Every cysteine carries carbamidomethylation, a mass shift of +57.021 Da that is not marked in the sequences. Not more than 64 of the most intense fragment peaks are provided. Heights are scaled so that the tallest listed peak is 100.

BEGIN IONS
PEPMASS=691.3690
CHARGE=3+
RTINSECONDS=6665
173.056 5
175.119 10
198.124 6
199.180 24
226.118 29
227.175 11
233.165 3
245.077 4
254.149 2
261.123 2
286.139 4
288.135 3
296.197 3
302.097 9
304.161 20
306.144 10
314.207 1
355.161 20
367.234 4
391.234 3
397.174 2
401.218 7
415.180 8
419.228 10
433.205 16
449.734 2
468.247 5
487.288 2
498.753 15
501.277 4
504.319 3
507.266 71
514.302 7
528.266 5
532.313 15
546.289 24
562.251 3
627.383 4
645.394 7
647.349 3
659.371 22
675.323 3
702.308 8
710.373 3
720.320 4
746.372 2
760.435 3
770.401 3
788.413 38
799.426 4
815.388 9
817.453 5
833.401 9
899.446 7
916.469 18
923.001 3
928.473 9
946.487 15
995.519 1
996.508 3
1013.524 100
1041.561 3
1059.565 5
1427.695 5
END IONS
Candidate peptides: {"ILSAFIGDEIPQEILEER": "almost certain, 99%"}
Modified residues: none; Chemical formula: C93H150N22O31; Calculated mass: 2071.0837 Da; Backbone bonds with an ion: 14 of 17; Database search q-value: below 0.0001; Protein match: Threonine synthase (thrC, P00934); Neutral mass: 2071.085 Da; Stretches of unproven order: A4-F5, G7-D8
Peak assignments: 1013.524 -> y8 | 507.266 -> y8²⁺ | 788.413 -> y6 | 226.118 -> PQ internal | 546.289 -> y4 | 199.180 -> a2 | 659.371 -> y5 | 355.161 -> PQE internal | 304.161 -> y2 | 916.469 -> y7 | 433.205 -> y3 | 498.753 -> y8-NH3²⁺ | 532.313 -> b5 | 946.487 -> b9 | 227.175 -> b2 | 419.228 -> LSAF internal | 175.119 -> y1 | 306.144 -> SAF internal | 928.473 -> b9-H2O | 302.097 -> GDE internal | 415.180 -> IGDE internal | 514.302 -> b5-H2O | 899.446 -> y7-NH3 | 645.394 -> b6 | 198.124 -> PQ-CO internal | 468.247 -> EIPQ internal | 817.453 -> b8 | 1427.695 -> y12 | 173.056 -> GD internal | 1059.565 -> b10 | 367.234 -> b4-H2O | 799.426 -> b8-H2O | 286.139 -> IGD internal | 245.077 -> DE internal | 627.383 -> b6-H2O | 770.401 -> y6-H2O | 296.197 -> b3-H2O | 504.319 -> a5 | 1041.561 -> b10-H2O | 996.508 -> y8-NH3 | 288.135 -> SAF-H2O internal | 710.373 -> PQEILE internal | 449.734 -> y7-H2O²⁺ | 995.519 -> y8-H2O | 314.207 -> b3

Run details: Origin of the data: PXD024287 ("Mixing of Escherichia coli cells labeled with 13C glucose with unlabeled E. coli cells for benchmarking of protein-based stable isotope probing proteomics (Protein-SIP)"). Sample from Escherichia coli. Sample details: strain: K-12; material: cell pellet; medium: M9 minimal medium with glucose. Proteins were subjected to digestion with trypsin. Instrument and fragmentation method: Q Exactive Plus, HCD.